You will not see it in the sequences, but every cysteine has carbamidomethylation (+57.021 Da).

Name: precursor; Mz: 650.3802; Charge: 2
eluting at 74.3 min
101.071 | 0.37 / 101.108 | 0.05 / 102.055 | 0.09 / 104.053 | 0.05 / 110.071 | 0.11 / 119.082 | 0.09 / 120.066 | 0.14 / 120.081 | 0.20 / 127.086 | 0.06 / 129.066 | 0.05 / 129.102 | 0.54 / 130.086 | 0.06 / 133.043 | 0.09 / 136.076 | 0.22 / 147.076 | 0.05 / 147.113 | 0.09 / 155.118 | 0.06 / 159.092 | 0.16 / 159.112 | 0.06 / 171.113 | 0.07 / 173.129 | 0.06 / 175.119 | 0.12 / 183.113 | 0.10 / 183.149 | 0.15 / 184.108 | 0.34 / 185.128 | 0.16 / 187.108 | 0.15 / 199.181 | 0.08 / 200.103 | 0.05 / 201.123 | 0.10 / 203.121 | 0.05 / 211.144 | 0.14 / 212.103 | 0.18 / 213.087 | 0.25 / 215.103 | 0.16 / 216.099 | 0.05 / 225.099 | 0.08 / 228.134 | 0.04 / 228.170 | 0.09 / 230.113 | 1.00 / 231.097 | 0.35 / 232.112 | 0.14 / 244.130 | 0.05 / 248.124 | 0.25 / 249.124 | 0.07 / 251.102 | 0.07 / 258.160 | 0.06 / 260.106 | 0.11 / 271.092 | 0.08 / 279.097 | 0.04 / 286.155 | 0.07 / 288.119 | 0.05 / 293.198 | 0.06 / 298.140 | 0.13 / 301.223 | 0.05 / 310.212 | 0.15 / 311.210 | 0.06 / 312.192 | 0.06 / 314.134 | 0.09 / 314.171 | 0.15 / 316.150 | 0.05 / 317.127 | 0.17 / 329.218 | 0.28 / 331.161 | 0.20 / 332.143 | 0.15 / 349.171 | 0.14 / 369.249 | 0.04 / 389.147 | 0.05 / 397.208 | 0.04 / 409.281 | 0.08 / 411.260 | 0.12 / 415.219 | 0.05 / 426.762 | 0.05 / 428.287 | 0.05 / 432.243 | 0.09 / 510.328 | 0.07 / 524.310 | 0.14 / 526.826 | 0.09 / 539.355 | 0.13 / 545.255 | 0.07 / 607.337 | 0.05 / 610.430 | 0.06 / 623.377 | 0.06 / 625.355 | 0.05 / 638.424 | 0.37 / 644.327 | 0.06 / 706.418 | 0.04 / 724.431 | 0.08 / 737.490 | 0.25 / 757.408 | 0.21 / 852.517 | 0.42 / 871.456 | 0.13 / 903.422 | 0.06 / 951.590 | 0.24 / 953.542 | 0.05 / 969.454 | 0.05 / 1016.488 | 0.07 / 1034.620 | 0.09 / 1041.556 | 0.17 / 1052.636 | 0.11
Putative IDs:
- KVTPIVVDVTQT, 99%
Mods: none
Molecular formula: C58H102N14O19
Mass error: +1.0 ppm
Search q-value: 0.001
Cleavage: one end was not made by the enzyme
Matched peaks: 120.066 = y1; 248.124 = y2; 349.171 = y3; 228.170 = b2; 329.218 = b3; 539.355 = b5; 638.424 = b6; 737.490 = b7; 369.249 = b7++; 852.517 = b8; 426.762 = b8++; 951.590 = b9; 1052.636 = b10; 526.826 = b10++; 102.055 = y1-H2O; 230.113 = y2-H2O; 231.097 = y2-NH3; 331.161 = y3-H2O; 332.143 = y3-NH3; 545.255 = y5-H2O; 644.327 = y6-H2O; 211.144 = b2-NH3; 311.210 = b3-H2O; 312.192 = b3-NH3; 1034.620 = b10-H2O; 101.108 = a1; 301.223 = a3; 610.430 = a6; 298.140 = int. DVT-H2O; 310.212 = int. PIV; 314.171 = int. VVD; 316.150 = int. DVT; 409.281 = int. PIVV; 411.260 = int. VTPI; 415.219 = int. VDVT; 524.310 = int. PIVVD; 623.377 = int. PIVVDV; 101.071 = imm Q

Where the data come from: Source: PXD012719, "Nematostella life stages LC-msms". The sample was sourced from Nematostella vectensis. Digestion protease: trypsin. MS instrument: Q Exactive | fragmentation: HCD.